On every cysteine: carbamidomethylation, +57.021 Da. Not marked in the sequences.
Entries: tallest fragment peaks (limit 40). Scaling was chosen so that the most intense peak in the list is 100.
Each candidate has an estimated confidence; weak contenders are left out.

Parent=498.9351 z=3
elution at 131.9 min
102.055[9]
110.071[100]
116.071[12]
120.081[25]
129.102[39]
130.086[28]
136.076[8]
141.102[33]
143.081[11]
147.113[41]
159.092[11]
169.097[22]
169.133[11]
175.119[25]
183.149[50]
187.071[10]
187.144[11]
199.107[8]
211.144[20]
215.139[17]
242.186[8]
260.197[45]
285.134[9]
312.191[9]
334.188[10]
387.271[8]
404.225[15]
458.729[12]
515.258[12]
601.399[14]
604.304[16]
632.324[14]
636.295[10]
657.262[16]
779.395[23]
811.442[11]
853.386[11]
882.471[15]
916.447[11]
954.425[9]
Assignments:
m/z 147.113: y1+
m/z 260.197: y2+
m/z 632.324: y6+
m/z 779.395: y7+
m/z 916.447: y8+
m/z 458.729: y8++
m/z 169.097: b2+
m/z 129.102: y1-H2O+
m/z 130.086: y1-NH3+
m/z 242.186: y2-H2O+
m/z 141.102: a2+
m/z 183.149: int. PI-CO
m/z 187.071: int. GE
m/z 187.144: int. IT-CO
m/z 199.107: int. TP
m/z 211.144: int. PI
m/z 215.139: int. IT
m/z 285.134: int. HF
m/z 312.191: int. PIT
m/z 334.188: int. PVH
m/z 102.055: imm E
m/z 110.071: imm H
m/z 120.081: imm F
Peptide: APITPVHFGEADLK
Match probability: 0.90
Calculated mass: 1493.7878 Da | Mass error: -2.9 ppm | Intensity explained: 72% | Backbone bonds with an ion: 6 of 13 | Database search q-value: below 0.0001 | Protein's organism: Bordetella bronchiseptica

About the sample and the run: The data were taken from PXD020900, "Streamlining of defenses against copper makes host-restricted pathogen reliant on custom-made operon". The sample material stems from Bordetella bronchiseptica. French press lysis; ultracentrifugation into soluble and insoluble fractions; short SDS-PAGE stacking, one gel slice per sample, in-gel trypsin digestion; nanoLC C18 500 mm, 170 min gradient; Q Exactive HCD top-15 DDA. Digest: trypsin. MS instrument: Q Exactive.